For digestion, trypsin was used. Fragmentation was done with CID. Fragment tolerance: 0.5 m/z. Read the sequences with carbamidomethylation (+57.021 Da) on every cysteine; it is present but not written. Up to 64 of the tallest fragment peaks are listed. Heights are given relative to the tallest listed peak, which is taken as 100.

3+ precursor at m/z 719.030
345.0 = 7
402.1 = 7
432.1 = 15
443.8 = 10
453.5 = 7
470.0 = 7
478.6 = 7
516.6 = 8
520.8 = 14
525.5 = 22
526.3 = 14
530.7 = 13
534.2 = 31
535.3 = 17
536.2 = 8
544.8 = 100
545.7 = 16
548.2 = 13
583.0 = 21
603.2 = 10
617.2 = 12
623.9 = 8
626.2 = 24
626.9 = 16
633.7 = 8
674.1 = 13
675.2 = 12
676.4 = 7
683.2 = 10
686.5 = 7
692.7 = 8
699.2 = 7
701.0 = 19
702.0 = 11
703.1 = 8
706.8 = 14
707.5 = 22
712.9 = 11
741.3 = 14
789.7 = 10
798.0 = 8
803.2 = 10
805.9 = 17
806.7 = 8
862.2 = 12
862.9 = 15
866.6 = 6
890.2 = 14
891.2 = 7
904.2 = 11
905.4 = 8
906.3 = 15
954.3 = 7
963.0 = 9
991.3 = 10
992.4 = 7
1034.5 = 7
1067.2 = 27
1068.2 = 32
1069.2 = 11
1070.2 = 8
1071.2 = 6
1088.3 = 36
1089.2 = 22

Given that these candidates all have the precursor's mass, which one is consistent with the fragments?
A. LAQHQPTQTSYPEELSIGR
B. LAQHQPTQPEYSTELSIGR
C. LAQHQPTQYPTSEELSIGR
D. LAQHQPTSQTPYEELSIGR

C, namely LAQHQPTQYPTSEELSIGR.

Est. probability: 0.99
Assignments: 345.0 y3 | 432.1 y4 | 674.1 y6 | 803.2 y7 | 402.1 y7^2 | 890.2 y8 | 991.3 y9 | 1088.3 y10 | 544.8 y10^2 | 626.2 y11^2 | 904.2 b8 | 1067.2 b9 | 534.2 b9^2 | 583.0 b10^2 | 805.9 b14^2 | 862.2 b15^2 | 741.3 b13^2 or y13^2 | 712.9 precursor-H2O^3 | 891.2 y8 13C | 905.4 b8 13C | 992.4 y9 13C | 1089.2 y10 13C